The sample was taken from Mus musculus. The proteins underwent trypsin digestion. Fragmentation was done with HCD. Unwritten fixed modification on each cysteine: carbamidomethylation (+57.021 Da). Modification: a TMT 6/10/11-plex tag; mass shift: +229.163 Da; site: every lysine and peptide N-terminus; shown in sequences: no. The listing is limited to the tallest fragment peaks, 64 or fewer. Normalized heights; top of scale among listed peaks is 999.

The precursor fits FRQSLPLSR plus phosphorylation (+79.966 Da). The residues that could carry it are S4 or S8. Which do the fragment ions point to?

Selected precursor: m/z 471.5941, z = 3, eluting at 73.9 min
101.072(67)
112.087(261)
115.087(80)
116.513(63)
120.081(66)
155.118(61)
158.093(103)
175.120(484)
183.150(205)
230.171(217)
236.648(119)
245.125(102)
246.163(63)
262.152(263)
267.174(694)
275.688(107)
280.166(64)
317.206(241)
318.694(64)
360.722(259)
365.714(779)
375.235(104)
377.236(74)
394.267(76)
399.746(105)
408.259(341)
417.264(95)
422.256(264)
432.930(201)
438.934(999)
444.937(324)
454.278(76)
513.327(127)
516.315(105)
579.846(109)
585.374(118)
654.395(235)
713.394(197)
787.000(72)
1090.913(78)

The fragment evidence, y4++ at 236.648, y2 at 262.152 and y5 at 585.374, agrees with S4 but not with S8. S4 is the modified position, so the peptide reads FRQS(ph)LPLSR.

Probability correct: 0.99
Annotation: 175.120 (y1), 262.152 (y2), 375.235 (y3), 236.648 (y4++), 585.374 (y5), 377.236 (b1), 267.174 (b2++), 158.093 (y1-NH3), 245.125 (y2-NH3), 454.278 (y4-H2O), 654.395 (y6-H3PO4), 516.315 (b2-NH3), 365.714 (b4-H3PO4++), 422.256 (b5-H3PO4++), 438.934 (precursor-H3PO4+++), 101.072 (imm(Q)), 112.087 (imm(R-NH3)), 120.081 (imm(F)), 230.171 (tag ion)